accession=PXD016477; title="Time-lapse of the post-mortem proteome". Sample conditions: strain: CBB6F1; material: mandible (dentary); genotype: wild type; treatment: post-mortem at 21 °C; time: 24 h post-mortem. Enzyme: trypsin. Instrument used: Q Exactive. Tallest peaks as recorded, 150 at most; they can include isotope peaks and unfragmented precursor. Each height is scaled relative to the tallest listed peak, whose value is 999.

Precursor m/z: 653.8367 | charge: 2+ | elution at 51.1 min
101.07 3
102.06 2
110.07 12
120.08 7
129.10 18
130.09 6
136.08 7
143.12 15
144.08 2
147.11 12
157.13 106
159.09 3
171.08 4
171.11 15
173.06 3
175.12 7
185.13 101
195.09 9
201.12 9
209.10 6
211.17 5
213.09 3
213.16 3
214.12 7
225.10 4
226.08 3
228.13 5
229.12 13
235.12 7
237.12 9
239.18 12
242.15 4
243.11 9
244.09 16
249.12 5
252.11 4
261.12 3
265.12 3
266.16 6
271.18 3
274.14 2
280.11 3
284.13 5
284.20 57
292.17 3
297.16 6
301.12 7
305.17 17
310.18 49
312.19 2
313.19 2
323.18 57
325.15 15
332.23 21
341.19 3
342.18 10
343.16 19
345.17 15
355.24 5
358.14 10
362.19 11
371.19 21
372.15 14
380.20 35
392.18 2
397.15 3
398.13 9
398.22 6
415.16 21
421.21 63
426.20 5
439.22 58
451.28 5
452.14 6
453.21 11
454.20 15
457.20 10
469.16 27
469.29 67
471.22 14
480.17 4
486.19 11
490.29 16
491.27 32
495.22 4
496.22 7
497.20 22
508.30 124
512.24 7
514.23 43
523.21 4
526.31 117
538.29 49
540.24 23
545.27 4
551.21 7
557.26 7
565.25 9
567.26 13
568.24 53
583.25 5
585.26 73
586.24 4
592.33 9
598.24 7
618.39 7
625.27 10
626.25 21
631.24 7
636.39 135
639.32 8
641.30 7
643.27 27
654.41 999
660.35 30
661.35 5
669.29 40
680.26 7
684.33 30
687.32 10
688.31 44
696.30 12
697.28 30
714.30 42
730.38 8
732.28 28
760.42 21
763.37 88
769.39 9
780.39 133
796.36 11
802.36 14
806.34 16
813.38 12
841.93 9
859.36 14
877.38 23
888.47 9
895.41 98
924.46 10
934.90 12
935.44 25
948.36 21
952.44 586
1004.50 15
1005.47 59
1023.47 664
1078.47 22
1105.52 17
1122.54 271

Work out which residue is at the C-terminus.
That is lysine (K).

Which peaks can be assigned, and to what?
{"147.11": "y1", "310.18": "y2", "439.22": "y3", "538.29": "y4", "780.39": "y6", "895.41": "y7", "952.44": "y8", "1023.47": "y9", "512.24": "y9(2+)", "1122.54": "y10", "185.13": "b2", "284.20": "b3", "355.24": "b4", "769.39": "b8", "129.10": "y1-H2O", "130.09": "y1-NH3", "292.17": "y2-H2O", "421.21": "y3-H2O", "763.37": "y6-NH3", "1005.47": "y9-H2O", "1105.52": "y10-NH3", "157.13": "a2", "143.12": "internal VA-CO", "171.11": "internal VA", "173.06": "internal GD", "201.12": "internal VE-CO", "213.16": "internal IV", "214.12": "internal NV", "228.13": "internal VAG", "229.12": "internal VE", "243.11": "internal QN", "244.09": "internal DQ", "301.12": "internal GDQ", "325.15": "internal NVE-H2O", "342.18": "internal QNV", "343.16": "internal NVE", "358.14": "internal DQN", "372.15": "internal AGDQ", "415.16": "internal GDQN", "457.20": "internal DQNV", "471.22": "internal QNVE", "101.07": "imm Q", "102.06": "imm E", "136.08": "imm Y"}

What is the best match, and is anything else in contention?
AIVAGDQNVEYK (almost certain)

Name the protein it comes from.
Four and a half LIM domains protein 1 (Fhl1, P97447), residues 107 to 118.

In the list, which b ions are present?
b2, b3, b4 and b8.